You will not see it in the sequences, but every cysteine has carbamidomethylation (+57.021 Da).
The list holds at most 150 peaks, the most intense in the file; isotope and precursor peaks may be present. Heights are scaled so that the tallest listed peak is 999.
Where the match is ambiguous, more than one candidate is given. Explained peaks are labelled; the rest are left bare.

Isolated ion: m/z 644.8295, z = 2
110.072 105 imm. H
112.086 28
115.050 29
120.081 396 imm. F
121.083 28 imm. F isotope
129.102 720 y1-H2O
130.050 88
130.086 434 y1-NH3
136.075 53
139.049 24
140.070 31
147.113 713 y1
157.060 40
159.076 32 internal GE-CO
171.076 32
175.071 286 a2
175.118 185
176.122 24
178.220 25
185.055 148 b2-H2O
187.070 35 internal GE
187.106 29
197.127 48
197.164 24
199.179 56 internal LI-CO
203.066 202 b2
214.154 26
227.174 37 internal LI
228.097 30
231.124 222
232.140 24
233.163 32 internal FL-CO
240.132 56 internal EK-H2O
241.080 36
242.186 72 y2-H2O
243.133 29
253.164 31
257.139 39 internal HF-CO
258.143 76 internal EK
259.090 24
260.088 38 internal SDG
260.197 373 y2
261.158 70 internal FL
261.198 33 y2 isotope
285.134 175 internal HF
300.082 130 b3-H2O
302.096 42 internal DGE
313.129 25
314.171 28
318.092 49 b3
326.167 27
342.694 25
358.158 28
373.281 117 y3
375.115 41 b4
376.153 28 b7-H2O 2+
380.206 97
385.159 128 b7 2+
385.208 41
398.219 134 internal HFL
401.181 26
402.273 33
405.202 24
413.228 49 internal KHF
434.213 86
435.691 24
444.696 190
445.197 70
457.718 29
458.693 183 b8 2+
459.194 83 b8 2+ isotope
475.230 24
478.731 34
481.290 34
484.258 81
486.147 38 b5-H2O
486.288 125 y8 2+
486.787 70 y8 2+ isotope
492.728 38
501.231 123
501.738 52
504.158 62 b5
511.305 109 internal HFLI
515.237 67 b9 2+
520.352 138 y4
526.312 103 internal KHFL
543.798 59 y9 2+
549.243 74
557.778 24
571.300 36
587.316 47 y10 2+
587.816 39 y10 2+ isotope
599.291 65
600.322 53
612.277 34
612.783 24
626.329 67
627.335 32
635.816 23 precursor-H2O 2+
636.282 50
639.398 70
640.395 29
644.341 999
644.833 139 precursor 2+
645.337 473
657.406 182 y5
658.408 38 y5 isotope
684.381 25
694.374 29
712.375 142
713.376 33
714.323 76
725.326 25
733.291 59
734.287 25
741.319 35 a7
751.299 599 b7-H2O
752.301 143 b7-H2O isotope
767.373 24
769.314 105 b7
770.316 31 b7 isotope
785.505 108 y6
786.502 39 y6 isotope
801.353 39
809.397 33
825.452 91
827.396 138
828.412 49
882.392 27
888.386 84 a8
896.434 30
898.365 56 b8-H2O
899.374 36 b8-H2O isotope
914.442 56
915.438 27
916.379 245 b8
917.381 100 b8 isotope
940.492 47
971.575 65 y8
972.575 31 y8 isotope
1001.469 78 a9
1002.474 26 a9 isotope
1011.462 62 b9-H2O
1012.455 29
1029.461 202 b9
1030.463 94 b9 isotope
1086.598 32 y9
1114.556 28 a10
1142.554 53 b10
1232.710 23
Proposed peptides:
* DSDGEKHFLIK (confidence 0.99)
Modifications: none
Measured neutral mass: 1287.644 Da

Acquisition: Sample details: run type: standard. Fragmentation technique: HCD. Origin: chemical peptide synthesis.